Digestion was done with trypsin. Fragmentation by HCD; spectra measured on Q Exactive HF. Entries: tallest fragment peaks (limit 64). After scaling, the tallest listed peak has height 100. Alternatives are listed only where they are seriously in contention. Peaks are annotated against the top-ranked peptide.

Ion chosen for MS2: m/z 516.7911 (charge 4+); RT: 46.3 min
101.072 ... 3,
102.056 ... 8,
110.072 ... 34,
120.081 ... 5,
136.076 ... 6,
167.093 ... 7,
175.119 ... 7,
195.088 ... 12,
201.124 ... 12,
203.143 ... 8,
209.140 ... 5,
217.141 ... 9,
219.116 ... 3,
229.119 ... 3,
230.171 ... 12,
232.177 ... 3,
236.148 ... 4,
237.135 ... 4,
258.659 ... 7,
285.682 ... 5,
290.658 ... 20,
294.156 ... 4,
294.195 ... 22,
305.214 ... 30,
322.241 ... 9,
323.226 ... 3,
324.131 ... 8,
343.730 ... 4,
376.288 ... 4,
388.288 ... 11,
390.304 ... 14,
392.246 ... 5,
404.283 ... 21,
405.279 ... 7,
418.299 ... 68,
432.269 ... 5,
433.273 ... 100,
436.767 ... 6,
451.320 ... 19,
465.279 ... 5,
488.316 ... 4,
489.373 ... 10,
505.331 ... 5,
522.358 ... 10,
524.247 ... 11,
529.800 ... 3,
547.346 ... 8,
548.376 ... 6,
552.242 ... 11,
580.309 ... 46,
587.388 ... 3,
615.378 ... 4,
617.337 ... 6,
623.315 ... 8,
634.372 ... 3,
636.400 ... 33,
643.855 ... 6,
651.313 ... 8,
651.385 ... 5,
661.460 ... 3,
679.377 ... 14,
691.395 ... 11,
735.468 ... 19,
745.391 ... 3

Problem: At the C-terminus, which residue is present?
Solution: A (alanine).

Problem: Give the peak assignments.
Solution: b(1) (433.273) | b(2) (580.309) | H immonium (110.072) | y(3) (636.400) | cleaved tag (305.214) | y(4) (735.468) | b(3) (679.377) | y(2) (522.358) | E immonium (102.056) | EGH internal (324.131) | a(1) (405.279) | y(5)^2 (436.767) | y(9)^2 (643.855) | a(3) (651.385) | y(2)-17 (505.331) | y(6)^2 (465.279) | b(3)-64 (615.378) | GHV internal (294.156) | Q immonium (101.072) | y(7)^2 (529.800)

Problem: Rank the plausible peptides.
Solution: [TMTpro]-QM[Oxidation]VVDIEGHVNK[TMTpro]A (confidence 0.99)
Likely interfering peptide: [TMTpro]-SLEGLQTNVQR/3 at m/z 516.96, with y(1) (175.119) | y(5) (617.337) | b(3) (634.372) | b(4) (691.395) | y(6) (745.391)